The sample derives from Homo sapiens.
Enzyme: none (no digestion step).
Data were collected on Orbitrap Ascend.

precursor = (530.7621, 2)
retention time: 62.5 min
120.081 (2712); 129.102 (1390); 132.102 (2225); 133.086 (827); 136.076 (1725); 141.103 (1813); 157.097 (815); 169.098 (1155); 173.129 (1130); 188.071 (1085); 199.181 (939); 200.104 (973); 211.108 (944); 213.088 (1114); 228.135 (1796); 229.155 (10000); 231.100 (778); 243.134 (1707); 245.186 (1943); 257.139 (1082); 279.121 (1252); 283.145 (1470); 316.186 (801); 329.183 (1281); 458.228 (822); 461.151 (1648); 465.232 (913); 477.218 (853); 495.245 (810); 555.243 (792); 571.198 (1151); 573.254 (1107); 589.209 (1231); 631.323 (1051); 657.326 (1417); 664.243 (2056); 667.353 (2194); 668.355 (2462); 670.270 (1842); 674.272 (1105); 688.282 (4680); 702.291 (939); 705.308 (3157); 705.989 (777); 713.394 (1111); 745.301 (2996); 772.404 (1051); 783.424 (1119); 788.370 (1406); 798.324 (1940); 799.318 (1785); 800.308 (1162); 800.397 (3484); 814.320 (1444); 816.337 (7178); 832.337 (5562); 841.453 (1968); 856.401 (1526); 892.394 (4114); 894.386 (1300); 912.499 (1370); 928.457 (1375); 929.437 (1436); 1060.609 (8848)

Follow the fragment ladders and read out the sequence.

The precursor is at m/z 530.7621, its charge is 2+, and its neutral mass is 1059.510 Da.

b series, read from the N-terminus, starting from a proton (1.007):
b2 228.135: +227.128 = a gap that may be A + R, or L/I + N, or Q + V (this step gives no order)
b3 329.183: +101.048 = T
b4 458.228: +129.045 = E
b5 573.254: +115.026 = D
b6 688.282: +115.028 = D
b7 816.337: +128.055 = Q
b8 929.437: +113.100 = L/I
Between the last b ion and the whole peptide (MH+ - H2O): 113.07 = L/I

Reading, N- to C-terminus: <227.128>TEDDQLL (unresolved stretches are given as masses). Each L may be isoleucine.

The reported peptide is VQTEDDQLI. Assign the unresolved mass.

227.128 = VQ (calculated 227.127)
Total: 1059.508 Da calculated, 1059.510 Da from the precursor.

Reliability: 99%
Matched peaks:
816.337  b7
688.282  b6
132.102  y1
245.186  y2
798.324  b7-H2O
670.270  b6-H2O
228.135  b2
799.318  b7-NH3
461.151  internal TEDD
929.437  b8
329.183  b3
573.254  b5
211.108  b2-NH3
458.228  b4
555.243  b5-H2O